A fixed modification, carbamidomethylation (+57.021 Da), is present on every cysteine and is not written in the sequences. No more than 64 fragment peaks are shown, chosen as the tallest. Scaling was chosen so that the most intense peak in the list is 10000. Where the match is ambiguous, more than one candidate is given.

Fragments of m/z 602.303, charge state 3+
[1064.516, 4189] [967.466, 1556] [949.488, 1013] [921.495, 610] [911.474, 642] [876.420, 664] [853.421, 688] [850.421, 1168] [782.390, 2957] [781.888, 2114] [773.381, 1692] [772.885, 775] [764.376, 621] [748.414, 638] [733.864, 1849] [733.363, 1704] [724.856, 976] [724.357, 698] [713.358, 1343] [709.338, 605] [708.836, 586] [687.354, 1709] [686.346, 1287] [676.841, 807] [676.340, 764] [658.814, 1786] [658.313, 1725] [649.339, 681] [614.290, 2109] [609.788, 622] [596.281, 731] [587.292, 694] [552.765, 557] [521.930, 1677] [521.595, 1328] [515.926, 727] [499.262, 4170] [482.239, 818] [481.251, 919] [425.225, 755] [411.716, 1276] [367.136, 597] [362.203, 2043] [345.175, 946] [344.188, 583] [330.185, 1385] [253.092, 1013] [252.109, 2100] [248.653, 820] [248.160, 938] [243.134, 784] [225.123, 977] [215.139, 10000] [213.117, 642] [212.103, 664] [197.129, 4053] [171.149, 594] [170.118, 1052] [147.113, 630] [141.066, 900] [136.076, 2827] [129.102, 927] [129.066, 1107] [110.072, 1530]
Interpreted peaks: a(2) at 215.139; y(4) at 499.262; y(13)++ 13C at 782.390; imm(Y) at 136.076; y(13)++ at 781.888; y(5) at 614.290; int HN at 252.109; y(3) at 362.203; y(12)++ 13C at 733.864; int PNGRVY at 687.354; y(12)++ at 733.363; y(13)-NH3++ at 773.381; y(13)+++ 13C at 521.930; imm(H) at 110.072; y(6) at 713.358; y(13)+++ at 521.595; int DH at 253.092; b(2)-H2O at 225.123; y(12)-NH3++ at 724.856; y(3)-NH3 at 345.175; y(2) at 248.160; y(1)-H2O at 129.102; y(4)-H2O at 481.251; y(4)-NH3 at 482.239; y(11)++ 13C at 676.841; b(2) at 243.134; y(13)-H2O++ at 772.885; y(11)++ at 676.340; int PNGR at 425.225; y(5)-H2O at 596.281; y(12)-H2O++ at 724.357; b(6)-H2O at 649.339; int PN at 212.103; y(7) at 876.420; b(8)-H2O at 911.474; b(7)-H2O at 748.414; y(1) at 147.113; int DHN at 367.136
Plausible peptides:
* ELPNGRVYYVDHNTK	high
Molecular formula: C80H121N23O25 | Calculated mass: 1803.8904 Da | Matched intensity: 65% | Bond coverage: 10 of 14 | Source protein: NEDD4-like E3 ubiquitin-protein ligase WWP2 (WWP2, O00308) | Residues: 310-324 | Protein's organism: Homo sapiens | Observed mass: 1803.887 Da | Order not fixed by the main ion series: E1-L2, G5-Y8

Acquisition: Source organism: Homo sapiens. Digested with trypsin. Peptides were fragmented with HCD.